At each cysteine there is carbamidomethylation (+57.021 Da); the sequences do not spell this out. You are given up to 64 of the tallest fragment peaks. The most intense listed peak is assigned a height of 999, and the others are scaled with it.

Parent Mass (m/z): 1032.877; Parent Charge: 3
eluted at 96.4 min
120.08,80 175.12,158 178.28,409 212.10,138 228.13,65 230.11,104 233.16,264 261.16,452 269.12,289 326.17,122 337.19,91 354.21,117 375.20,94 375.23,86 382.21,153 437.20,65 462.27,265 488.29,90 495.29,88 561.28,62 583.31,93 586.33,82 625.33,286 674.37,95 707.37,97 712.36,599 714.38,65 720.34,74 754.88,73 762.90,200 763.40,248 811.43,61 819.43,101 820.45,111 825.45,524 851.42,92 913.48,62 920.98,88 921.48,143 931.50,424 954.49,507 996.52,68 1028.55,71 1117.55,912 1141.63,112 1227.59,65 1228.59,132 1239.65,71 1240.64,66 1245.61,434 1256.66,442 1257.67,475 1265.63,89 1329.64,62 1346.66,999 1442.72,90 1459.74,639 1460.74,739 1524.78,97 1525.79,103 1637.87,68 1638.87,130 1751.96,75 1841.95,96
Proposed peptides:
#1 IFLNWKEPLDPNGIITQYEISYSSIR - 99%
Modified residues: none | Calculated mass: 3095.5968 Da | Share of listed intensity explained: 85% | Cleavages seen: 19 of 25 | Protein: Receptor-type tyrosine-protein phosphatase kappa (PTPRK, Q15262) | Residues: 507-532 | Protein's organism: Homo sapiens | Order taken from the database: I1-F2, L3-N4, K6-E7, P11-G13, S24-I25
Marked peaks:
1346.66  y11
1117.55  y9
1460.74  y12 M+1
1459.74  y12
712.36  y6
825.45  y7
954.49  y8
1257.67  b10 M+1
261.16  b2
1256.66  b10
1245.61  y10
931.50  b7
269.12  PNG internal
625.33  y5
462.27  y4
233.16  a2
763.40  b13 2+ M+1
762.90  b13 2+
175.12  y1
382.21  PNGI internal
921.48  y16 2+ M+1
212.10  PN internal
1228.59  y10-NH3
1638.87  b14 M+1
326.17  PLD internal
1141.63  b9
230.11  TQ internal
1525.79  b13 M+1
819.43  b14 2+
1524.78  b13
674.37  b5
375.20  FLN internal
1442.72  y12-NH3
488.29  b4
495.29  PNGII internal
920.98  y16 2+
375.23  y3
120.08  imm. F
1028.55  b8
1637.87  b14
228.13  LN internal
1227.59  y10-H2O
561.28  FLNW internal
913.48  b7-H2O

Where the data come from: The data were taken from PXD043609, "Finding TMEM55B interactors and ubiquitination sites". Organism(s): Homo sapiens. Conditions of this sample: strain: U2OS; material: cells; genotype: overexpression of TMEM55B-GFP; extract: GFP immunoprecipitation, gel bands. The proteins had been digested by trypsin. The measurements used Orbitrap Fusion Lumos as the mass spectrometer and HCD for fragmentation.